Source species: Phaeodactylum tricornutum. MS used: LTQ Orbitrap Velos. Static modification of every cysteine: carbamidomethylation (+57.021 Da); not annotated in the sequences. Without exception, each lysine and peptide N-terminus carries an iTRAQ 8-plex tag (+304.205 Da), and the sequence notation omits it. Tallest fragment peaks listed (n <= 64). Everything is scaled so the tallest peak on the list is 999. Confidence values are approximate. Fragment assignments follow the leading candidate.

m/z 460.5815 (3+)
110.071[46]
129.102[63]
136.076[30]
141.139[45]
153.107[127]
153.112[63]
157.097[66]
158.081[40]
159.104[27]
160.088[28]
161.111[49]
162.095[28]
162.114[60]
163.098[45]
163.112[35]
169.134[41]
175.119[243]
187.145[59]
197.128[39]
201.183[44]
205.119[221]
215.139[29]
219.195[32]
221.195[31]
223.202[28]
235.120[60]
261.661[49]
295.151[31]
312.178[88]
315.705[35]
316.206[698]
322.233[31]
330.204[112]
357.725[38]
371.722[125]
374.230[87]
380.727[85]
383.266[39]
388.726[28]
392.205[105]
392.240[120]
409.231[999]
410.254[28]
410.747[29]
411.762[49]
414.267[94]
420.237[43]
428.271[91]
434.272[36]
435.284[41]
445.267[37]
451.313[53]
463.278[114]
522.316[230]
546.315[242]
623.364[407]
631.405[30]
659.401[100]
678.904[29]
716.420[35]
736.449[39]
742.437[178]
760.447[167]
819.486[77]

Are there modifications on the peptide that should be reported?
Yes, list phosphorylation on T3.

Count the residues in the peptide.
Residues: 9.

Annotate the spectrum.
175.119 = y1 +R; 312.178 = y2 +H; 409.231 = y3 +P; 205.119 = y3 2+; 522.316 = y4 +L; 261.661 = y4 2+; 623.364 = y5 +T; 736.449 = y6 +L; 463.278 = b2 +SA; 295.151 = y2-NH3; 392.205 = y3-NH3; 819.486 = y7-H3PO4; 445.267 = b2-H2O; 546.315 = b3-H3PO4; 659.401 = b4-H3PO4; 760.447 = b5-H3PO4; 435.284 = a2; 187.145 = internal-LT-CO; 197.128 = internal-LT-H2O; 215.139 = internal-LT; 235.120 = internal-PH; 110.071 = imm(H)

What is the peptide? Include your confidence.
SAT[Phospho]LTLPHR, 98%

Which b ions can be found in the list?
b2.

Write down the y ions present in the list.
y1, y2, y3, y4, y5 and y6.